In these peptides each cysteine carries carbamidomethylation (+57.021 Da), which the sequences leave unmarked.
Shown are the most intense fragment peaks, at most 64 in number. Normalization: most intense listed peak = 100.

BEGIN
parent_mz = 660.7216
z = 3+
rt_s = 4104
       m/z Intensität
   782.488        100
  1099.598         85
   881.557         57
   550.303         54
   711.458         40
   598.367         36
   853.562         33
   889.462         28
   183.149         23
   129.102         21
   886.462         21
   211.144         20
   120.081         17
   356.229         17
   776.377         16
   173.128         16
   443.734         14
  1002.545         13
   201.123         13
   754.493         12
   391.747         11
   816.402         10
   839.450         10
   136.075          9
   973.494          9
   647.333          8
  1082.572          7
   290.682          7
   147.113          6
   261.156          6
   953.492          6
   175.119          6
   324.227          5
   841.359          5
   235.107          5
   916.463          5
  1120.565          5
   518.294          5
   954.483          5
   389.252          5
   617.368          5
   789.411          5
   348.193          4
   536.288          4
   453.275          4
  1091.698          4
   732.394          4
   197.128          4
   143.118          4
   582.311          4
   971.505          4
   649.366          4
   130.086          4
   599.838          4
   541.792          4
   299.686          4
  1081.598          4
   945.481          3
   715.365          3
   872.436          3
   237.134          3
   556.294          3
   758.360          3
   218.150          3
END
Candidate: RGIISALAVPLLEEEKNK
Assignment confidence: 99%
Modifications: none
Chemical formula: C88H154N24O27
Theoretical neutral mass: 1979.1415 Da
Mass error: +0.7 ppm
Explained intensity: 79%
Backbone bonds with an ion: 12 of 17
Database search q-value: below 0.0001
Source protein: Vitellogenin domain-containing protein (apobb.1, A0A8C4GX89)
Residues: 146-163
Protein's organism: Dicentrarchus labrax
Stretches of unproven order: R1-A6
Fragment assignments: 129.102 [y1-H2O], 130.086 [y1-NH3], 147.113 [y1], 173.128 [internal-IS-CO], 183.149 [internal-PL-CO], 197.128 [internal-VP], 201.123 [internal-IS], 211.144 [internal-PL], 261.156 [y2], 290.682 [b6-H2O++], 299.686 [b6++], 324.227 [internal-PLL], 356.229 [b7++], 389.252 [y3], 391.747 [b8++], 518.294 [y4], 541.792 [y9-NH3++], 550.303 [y9++], 582.311 [internal-PLLEE], 598.367 [b6], 599.838 [y10++], 647.333 [y5], 711.458 [b7], 754.493 [a8], 758.360 [y6-H2O], 776.377 [y6], 782.488 [b8], 853.562 [a9], 872.436 [y7-NH3], 881.557 [b9], 889.462 [y7], 1002.545 [y8], 1081.598 [y9-H2O], 1082.572 [y9-NH3], 1091.698 [b11], 1099.598 [y9]

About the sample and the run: Sample organism: Dicentrarchus labrax. Recorded for this sample: material: blood serum. Cleavage enzyme: trypsin. Mass spectrometer used: Orbitrap Exploris 480.